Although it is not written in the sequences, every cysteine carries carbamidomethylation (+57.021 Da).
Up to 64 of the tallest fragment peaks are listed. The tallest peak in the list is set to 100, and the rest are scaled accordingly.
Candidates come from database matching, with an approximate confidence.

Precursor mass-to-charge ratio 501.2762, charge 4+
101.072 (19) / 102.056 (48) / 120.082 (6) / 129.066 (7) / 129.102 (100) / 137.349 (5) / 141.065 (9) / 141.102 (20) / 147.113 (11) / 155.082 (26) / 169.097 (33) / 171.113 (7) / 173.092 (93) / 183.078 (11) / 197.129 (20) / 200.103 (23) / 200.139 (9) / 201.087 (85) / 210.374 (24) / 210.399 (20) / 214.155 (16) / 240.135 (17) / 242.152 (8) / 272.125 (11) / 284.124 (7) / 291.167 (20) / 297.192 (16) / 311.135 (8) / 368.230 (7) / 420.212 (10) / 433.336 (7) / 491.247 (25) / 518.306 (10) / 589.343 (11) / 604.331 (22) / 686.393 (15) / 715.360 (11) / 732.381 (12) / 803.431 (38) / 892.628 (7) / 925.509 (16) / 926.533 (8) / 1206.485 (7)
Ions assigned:
* 147.11 = y1 +K
* 518.31 = y5
* 589.34 = y6 +A
* 686.39 = y7 +P
* 925.51 = y10 +PAA
* 242.15 = b2 +QL
* 129.10 = y1-H2O
* 101.07 = a1
* 214.16 = a2
Possible sequences:
1. QLNPDAAAPAKPAAPAGTGRK (0.90)
Molecular formula: C86H144N28O27 | Theoretical neutral mass: 2001.0756 Da | Mass error: +0.1 ppm | Intensity explained: 23% | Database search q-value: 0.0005 | Species: Cupriavidus necator | Neutral mass: 2001.076 Da

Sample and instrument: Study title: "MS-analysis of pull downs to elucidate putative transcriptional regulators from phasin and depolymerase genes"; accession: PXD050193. Organism(s): Cupriavidus necator H16. Experimental condition: strain: Re2058/pCB113 (derived from H16); material: promoter pull-down eluate from crude protein extract; medium: mineral salts medium with canola oil and urea; treatment: promoter DNA pull-down. The protease here was trypsin. MS instrument: Q Exactive HF. Where isotope peaks gave a fragment's charge, it was converted to its singly charged m/z.